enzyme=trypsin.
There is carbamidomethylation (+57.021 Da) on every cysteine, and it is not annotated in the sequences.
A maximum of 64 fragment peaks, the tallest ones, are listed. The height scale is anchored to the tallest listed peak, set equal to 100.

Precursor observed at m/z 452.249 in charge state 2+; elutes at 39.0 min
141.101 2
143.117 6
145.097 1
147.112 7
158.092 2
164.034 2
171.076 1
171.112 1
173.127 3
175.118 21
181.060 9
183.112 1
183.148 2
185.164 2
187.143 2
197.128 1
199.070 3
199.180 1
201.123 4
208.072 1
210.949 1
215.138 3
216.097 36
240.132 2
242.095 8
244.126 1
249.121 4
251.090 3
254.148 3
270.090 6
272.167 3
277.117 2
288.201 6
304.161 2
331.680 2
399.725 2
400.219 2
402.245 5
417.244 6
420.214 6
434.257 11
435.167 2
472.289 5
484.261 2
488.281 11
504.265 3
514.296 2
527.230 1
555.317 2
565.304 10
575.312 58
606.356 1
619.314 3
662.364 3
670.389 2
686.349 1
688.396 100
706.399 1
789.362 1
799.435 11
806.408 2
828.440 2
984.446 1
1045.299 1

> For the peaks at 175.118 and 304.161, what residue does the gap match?
A residue mass of 129.043, that of glutamate (E), matches the observed gap of 129.043.

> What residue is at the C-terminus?
Arginine, R.

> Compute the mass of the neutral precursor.
(m/z − 1.00728) × 2 = 902.483 Da.

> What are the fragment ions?
175.12 = y1 +R | 304.16 = y2 +E | 417.24 = y3 +L | 488.28 = y4 +A | 575.31 = y5 +S | 688.40 = y6 +L | 216.10 = b2 +SQ | 158.09 = y1-NH3 | 400.22 = y3-NH3 | 670.39 = y6-H2O | 799.44 = y7-NH3 | 399.73 = y7-H2O++ | 199.07 = b2-NH3 | 173.13 = internal-LS-CO | 183.11 = internal-LS-H2O | 201.12 = internal-LS

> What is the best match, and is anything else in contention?
* SQLSALER (99%)

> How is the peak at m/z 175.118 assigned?
For m/z 175.118, the assignment is y1: the last residue (R), charge 1+.

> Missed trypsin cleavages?
The peptide contains none.

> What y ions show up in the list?
y1, y2, y3, y4, y5 and y6.

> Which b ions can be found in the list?
b2.